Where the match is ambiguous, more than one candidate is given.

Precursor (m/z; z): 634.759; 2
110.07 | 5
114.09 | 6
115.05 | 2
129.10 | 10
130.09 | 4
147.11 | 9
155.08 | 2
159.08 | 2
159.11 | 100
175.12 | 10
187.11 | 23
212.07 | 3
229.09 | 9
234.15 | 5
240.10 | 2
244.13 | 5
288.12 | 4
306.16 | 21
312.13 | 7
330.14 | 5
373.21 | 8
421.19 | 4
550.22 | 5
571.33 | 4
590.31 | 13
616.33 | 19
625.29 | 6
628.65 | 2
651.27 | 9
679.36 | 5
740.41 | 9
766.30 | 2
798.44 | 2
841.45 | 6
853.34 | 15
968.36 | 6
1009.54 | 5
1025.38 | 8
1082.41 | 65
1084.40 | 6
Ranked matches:
  SVGGDSDTEDMR (prob. 99%)
PTMs: none
Calculated monoisotopic mass: 1267.4987 Da
Intensity explained: 63%
Bond coverage: 10 of 11
From protein: Protein TASOR (TASOR, Q9UK61)
Species: Homo sapiens
Precursor neutral mass: 1267.503 Da
Identified fragments:
y1 175.12
y2 306.16
y3 421.19
y4 550.22
y5 651.27
y6 766.30
y7 853.34
y8 968.36
y9 1025.38
y10 1082.41
b2 187.11
b3 244.13
a2 159.11
internal GG 115.05

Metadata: The sample originates from Homo sapiens. Conditions of this sample: material: cell line; strain: IGROV1. Proteolytic enzyme: trypsin. Fragmentation = HCD.